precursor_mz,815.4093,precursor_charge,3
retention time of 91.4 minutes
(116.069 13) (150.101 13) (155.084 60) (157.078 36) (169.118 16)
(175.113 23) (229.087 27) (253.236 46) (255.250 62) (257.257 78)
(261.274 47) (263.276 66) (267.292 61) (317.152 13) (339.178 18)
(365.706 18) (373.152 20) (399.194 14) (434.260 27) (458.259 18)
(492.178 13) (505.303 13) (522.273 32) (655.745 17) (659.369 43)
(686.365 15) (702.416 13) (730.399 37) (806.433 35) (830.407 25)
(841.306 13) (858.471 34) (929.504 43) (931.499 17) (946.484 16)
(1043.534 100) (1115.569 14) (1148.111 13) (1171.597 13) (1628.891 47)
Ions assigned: 434.26 [b1], 505.30 [b2], 522.27 [y9^2], 659.37 [b4], 858.47 [b6], 929.50 [b7], 946.48 [y8], 1043.53 [y9], 1171.60 [y11]
Peptide call: [+304.2071]-EAPGAQASQEGAPQLC[+57.0215]LGEAR
Reliability: strong
Also possible: none in contention
Modifications: a TMTpro tag on the N-terminus and carbamidomethylation on C16
Formula: C95[13C]7H167N29[15N]2O36S
Monoisotopic mass: 2443.2086 Da
Cleavages seen: 8 of 20
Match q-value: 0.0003
Order not fixed by the main ion series: P3-G4, A5-Q6, S8-E10, G11-A12, Q14-R21

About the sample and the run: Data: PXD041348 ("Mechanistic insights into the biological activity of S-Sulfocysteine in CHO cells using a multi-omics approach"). Derived from Cricetulus griseus. Sample conditions: run type: fraction series; strain: CHO-K1 GS; material: cells; extract: tryptic peptides, high pH reversed-phase fraction; fraction: fraction 1. Cleaved with trypsin. Acquisition was done on timsTOF Pro.